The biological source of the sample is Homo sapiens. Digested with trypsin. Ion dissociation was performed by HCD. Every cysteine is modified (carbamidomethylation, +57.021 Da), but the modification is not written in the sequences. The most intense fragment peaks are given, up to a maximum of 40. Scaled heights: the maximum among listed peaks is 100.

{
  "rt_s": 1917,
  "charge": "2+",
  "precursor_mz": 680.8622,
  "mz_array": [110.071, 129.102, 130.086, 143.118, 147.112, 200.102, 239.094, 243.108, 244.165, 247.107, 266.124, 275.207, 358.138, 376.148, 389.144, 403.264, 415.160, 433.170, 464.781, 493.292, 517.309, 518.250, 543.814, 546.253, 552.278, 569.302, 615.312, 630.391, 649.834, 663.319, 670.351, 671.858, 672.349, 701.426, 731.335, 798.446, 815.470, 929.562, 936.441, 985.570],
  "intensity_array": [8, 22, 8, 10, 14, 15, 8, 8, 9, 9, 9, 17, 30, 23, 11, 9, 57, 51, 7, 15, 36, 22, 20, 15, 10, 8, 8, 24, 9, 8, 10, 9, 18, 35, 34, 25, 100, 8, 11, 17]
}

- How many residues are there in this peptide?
  Length: 12 residues.

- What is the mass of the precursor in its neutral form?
  1359.710 Da. Working: subtract the proton mass 1.00728 from the m/z, then multiply by 2.

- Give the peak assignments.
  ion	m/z
y1 +K	147.112
y2 +K	275.207
y3 +Q	403.264
y4 +N	517.309
y5 +I	630.391
y6 +A	701.426
y7 +N	815.470
y8^2 +I	464.781
y9 +G	985.570
y9^2	493.292
y10^2 +T	543.814
b3 +(pyro)-QYT	376.148
b4 +G	433.170
b5 +I	546.253
b7 +NA	731.335
y1-H2O	129.102
y1-NH3	130.086
y7-NH3	798.446
b3-H2O	358.138
b4-H2O	415.160
a2	247.107
p-H2O^2	671.858
p-NH3^2	672.349
int NQ	243.108

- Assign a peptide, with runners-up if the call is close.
  (pyro)-QYTGINAINQKK
ID confidence: 99%
Also possible: n/a

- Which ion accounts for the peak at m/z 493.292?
  The peak at m/z 493.292 is the ion y9^2, which here means the last 9 residues (GINAINQKK), charge 2+.